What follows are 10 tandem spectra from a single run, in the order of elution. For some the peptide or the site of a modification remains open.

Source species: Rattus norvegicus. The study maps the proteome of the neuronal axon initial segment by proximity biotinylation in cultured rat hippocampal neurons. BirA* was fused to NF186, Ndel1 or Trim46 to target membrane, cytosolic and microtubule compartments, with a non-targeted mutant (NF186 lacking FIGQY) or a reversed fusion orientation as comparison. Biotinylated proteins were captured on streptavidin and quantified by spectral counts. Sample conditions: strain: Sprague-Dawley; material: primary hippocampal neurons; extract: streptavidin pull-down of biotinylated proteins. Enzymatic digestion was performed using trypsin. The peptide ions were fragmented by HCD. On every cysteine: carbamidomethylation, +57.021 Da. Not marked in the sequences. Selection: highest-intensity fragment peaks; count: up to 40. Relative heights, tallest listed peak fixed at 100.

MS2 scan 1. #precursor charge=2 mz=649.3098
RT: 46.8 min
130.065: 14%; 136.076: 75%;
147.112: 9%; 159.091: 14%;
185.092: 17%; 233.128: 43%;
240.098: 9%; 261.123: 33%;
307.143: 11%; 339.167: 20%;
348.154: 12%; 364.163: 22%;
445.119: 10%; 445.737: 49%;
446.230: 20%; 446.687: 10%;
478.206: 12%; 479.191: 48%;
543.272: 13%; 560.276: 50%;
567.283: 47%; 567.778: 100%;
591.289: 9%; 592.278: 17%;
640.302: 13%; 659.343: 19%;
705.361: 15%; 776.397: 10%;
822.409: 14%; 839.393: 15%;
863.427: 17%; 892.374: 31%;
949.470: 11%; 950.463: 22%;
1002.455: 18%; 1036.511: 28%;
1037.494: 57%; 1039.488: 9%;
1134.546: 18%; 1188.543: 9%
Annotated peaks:
mz,ion
147.112,y1 +K
307.143,y2 +C
364.163,y3 +G
479.191,y4 +N[Deamidated]
592.278,y5 +I
705.361,y6 +L
776.397,y7 +A
863.427,y8 +S
950.463,y9 +S
1037.494,y10 +S
1134.546,y11 +P
567.778,y11++
261.123,b2 +YP
348.154,b3 +S
233.128,a2
640.302,p-H2O++
185.092,internal-PS
136.076,immonium Y
Best hit: YPSSSALIN[Deamidated]GCK
Estimated probability: 98%
Bonds covered: 11 of 11

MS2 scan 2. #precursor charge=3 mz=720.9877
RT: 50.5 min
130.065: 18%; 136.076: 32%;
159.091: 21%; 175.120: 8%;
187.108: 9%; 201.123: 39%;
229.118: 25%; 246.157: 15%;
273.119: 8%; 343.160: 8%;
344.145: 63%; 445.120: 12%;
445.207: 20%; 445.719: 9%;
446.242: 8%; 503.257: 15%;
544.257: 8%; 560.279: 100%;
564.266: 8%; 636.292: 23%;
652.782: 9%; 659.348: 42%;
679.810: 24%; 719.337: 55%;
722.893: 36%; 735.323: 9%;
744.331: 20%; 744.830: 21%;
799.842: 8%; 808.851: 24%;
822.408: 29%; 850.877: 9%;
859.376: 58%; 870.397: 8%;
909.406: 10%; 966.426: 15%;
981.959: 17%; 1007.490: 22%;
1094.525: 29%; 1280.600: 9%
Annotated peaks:
mz,ion
175.120,y1 +R
564.266,y11++
636.292,y13++ +GS
679.810,y14++ +S
744.331,y15++ +E
808.851,y16++ +E
859.376,y17++ +T
966.426,y19++ +DV
229.118,b2 +DL
344.145,b3 +D
544.257,b5 +VT
735.323,y15-H2O++
799.842,y16-H2O++
201.123,a2
273.119,internal-GSGA
744.830,y15++ 13C
Best hit: DLDVTEESGSGAEAMHTGTPR isolated at M+1
Estimated probability: 90%
Bonds covered: 9 of 20

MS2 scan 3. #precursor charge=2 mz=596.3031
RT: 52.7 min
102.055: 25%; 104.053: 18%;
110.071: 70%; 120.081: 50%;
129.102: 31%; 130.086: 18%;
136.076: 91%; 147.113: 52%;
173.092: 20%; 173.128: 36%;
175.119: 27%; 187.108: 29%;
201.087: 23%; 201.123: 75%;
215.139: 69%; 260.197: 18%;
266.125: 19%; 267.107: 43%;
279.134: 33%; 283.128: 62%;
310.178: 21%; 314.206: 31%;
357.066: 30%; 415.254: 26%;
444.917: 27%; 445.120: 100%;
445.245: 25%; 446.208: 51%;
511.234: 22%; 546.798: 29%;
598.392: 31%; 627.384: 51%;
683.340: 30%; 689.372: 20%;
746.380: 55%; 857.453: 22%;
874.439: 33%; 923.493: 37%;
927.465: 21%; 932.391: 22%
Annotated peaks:
mz,ion
175.119,y1 +R
746.380,y7
874.439,y8 +Q
120.081,immonium F
Best hit: FGLQGDALQSR
Estimated probability: 55%
Next best: SLMAANSQELK - 10%; something unlisted - 35%
The evidence is split between these peptides.

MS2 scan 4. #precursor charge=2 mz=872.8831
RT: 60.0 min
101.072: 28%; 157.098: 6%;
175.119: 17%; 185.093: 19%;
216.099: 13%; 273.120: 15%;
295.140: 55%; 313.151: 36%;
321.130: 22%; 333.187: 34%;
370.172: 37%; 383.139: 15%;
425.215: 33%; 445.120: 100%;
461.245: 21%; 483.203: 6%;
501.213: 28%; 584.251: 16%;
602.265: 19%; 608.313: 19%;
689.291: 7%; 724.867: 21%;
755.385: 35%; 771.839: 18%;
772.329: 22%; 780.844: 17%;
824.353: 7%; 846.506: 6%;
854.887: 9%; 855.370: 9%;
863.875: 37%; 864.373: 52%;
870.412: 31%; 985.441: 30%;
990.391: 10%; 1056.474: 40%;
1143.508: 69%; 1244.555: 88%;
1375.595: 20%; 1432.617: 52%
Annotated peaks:
mz,ion
175.119,y1 +R
333.187,y3 +GT
461.245,y4 +Q
608.313,y5 +F
755.385,y6 +F
870.412,y7 +D
985.441,y8 +D
1056.474,y9 +A
1143.508,y10 +S
1244.555,y11 +T
1375.595,y12 +M
1432.617,y13 +G
780.844,y14++ +Q
824.353,y15++ +S
185.093,b2 +PS
313.151,b3 +Q
370.172,b4 +G
501.213,b5 +M
602.265,b6 +T
689.291,b7 +S
990.391,b10 +ADD
771.839,y14-H2O++
772.329,y14-NH3++
295.140,b3-H2O
483.203,b5-H2O
584.251,b6-H2O
157.098,a2
863.875,p-H2O++
864.373,p-NH3++
216.099,internal-SQ
273.120,internal-SQG
101.072,immonium Q
Best hit: PSQGMTSADDFFQGTR
Estimated probability: 99%
Bonds covered: 14 of 15

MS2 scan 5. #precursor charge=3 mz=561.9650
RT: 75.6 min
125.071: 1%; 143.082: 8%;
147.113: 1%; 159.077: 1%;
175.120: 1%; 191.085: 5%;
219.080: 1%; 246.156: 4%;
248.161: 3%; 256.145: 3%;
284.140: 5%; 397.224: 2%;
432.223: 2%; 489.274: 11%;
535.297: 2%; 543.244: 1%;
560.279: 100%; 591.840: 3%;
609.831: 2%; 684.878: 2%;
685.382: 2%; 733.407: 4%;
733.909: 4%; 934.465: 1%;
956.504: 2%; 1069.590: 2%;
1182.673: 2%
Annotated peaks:
mz,ion
147.113,y1 +K
248.161,y2 +T
956.504,y8
1069.590,y9 +L
535.297,y9++
1182.673,y10 +I
591.840,y10++
684.878,y11++ +W
733.407,y12++ +P
489.274,y12+++
219.080,b2 +SM
191.085,a2
685.382,y11++ 13C
733.909,y12++ 13C
Best hit: SMPWILTDHILETK
Estimated probability: 99%
Bonds covered: 7 of 13

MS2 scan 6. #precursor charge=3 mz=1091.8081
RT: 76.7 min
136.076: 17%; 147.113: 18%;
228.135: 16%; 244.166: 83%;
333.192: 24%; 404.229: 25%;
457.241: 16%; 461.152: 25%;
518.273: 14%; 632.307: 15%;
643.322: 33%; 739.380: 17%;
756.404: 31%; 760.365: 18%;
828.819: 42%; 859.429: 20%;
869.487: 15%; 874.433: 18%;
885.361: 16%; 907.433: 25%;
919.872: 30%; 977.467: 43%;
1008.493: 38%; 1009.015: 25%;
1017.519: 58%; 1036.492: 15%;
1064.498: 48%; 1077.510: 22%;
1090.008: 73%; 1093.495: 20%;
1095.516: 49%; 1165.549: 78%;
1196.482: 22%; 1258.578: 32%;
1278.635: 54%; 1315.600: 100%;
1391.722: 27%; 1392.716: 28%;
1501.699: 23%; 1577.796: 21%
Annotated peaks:
mz,ion
147.113,y1 +K
244.166,y2 +P
632.307,y5 +DCI
760.365,y6 +Q
907.433,y7 +F
1095.516,y9 +ST
1258.578,y10 +Y
1315.600,y11 +G
1501.699,y13 +SV
1196.482,b11
828.819,b15++
885.361,b16++ +I
1077.510,y9-H2O
919.872,b17-H2O++
461.152,internal-SEED
136.076,immonium Y
Best hit: ESESSDHPPMVSEEDISVGYSTFQDCIPK isolated at M+3
Estimated probability: 90%
Bonds covered: 11 of 28

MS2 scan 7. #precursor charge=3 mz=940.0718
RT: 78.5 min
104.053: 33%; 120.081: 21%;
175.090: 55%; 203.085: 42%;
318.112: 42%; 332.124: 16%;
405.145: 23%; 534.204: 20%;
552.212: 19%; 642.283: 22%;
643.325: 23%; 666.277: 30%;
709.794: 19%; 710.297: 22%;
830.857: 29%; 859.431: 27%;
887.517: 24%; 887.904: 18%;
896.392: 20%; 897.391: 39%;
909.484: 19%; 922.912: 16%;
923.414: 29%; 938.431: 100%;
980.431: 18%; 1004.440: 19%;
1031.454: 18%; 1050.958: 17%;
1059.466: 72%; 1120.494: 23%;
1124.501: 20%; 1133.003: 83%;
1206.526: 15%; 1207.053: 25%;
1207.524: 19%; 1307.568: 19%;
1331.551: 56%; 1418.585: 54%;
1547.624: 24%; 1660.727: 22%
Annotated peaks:
mz,ion
642.283,y5
1004.440,y8 +FSQ
1331.551,y11 +PDD
666.277,y11++
1418.585,y12 +S
709.794,y12++
1547.624,y13 +E
830.857,y14++ +L
922.912,y16++ +AI
980.431,y17++ +D
1059.466,y19++ +GT
1133.003,y20++ +F
1206.526,y21++ +F
1307.568,y23++ +DS
203.085,b2 +MA
318.112,b3 +D
405.145,b4 +S
552.212,b5 +F
1050.958,y19-NH3++
534.204,b5-H2O
175.090,a2
104.053,immonium M
120.081,immonium F
710.297,y12++ 13C
923.414,y16++ 13C
Best hit: MADSFFGTDAILESPDDFSQHDQDK isolated at M+2
Estimated probability: 99%
Bonds covered: 13 of 24

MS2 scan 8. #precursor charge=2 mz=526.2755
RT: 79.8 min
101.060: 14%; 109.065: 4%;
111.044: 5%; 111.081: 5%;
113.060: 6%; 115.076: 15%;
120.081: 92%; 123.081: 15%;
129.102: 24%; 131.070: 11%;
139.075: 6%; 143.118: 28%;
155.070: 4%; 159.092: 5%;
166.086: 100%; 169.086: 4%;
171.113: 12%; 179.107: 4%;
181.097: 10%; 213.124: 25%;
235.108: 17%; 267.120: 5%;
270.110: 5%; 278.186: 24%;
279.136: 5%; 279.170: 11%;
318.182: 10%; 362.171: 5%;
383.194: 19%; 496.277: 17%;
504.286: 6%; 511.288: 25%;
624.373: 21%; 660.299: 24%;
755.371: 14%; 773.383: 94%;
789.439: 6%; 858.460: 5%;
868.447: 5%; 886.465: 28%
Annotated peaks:
mz,ion
166.086,y1 +F
279.170,y2 +I
660.299,b6
773.383,b7 +L
886.465,b8 +I
755.371,b7-H2O
235.108,a2
270.110,internal-PGD
383.194,internal-PGDL
496.277,internal-PGDLI
120.081,immonium F
Best hit: DFKPGDLIF
Estimated probability: 98%
Bonds covered: 3 of 8

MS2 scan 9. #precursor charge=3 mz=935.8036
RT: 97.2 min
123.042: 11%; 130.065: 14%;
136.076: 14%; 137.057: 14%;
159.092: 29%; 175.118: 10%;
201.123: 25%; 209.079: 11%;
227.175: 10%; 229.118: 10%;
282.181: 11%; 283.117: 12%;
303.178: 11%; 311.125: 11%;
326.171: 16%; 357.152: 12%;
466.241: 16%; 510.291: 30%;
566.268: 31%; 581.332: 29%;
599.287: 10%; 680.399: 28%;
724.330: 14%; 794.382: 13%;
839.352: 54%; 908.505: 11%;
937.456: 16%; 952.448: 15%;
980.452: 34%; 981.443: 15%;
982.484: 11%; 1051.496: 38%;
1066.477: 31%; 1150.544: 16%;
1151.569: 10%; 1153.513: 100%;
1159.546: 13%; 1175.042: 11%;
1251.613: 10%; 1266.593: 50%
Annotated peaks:
mz,ion
175.118,y1 +R
303.178,y2 +Q
466.241,y3 +Y
724.330,y5 +EE
839.352,y6 +D
952.448,y7 +L
1066.477,y8 +N
1153.513,y9 +S
1266.593,y10 +L
229.118,b2 +DL
326.171,b3 +P
510.291,b5 +LA
581.332,b6 +A
680.399,b7 +V
908.505,b9 +DL
201.123,a2
227.175,internal-LL
282.181,internal-PLA
136.076,immonium Y
Best hit: DLPLAAVDLSTGGSQLLSNLDEEYQR isolated at M+1
Estimated probability: 99%
Bonds covered: 15 of 25

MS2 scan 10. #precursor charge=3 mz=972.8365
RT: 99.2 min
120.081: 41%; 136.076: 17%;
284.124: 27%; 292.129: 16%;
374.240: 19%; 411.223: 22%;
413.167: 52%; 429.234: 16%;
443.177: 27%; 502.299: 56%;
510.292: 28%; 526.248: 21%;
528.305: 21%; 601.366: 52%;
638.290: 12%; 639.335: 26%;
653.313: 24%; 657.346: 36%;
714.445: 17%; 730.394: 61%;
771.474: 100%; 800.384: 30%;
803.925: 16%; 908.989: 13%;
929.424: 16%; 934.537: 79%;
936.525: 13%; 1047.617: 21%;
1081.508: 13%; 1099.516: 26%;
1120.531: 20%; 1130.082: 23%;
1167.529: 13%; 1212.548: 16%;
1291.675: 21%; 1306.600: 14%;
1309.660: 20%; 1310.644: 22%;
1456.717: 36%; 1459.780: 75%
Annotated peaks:
mz,ion
374.240,y3 +NLK
502.299,y5 +GA
601.366,y6 +V
714.445,y7 +I
771.474,y8 +G
934.537,y9 +Y
1047.617,y10 +L
1459.780,y14
730.394,y14++
803.925,y15++ +F
908.989,y17++ +PL
1130.082,y21++
429.234,b4
528.305,b5 +V
657.346,b6 +E
1099.516,b10
1309.660,b12 +PL
1456.717,b13 +F
411.223,b4-H2O
510.292,b5-H2O
639.335,b6-H2O
1081.508,b10-H2O
284.124,internal-PAD
413.167,internal-PADE
443.177,internal-EPSE
526.248,internal-PADEL
653.313,internal-PSEEPL
120.081,immonium F
136.076,immonium Y
Best hit: LDVTVEPSEEPLFPADELYGIVGANLK isolated at M+1
Estimated probability: 99%
Bonds covered: 13 of 26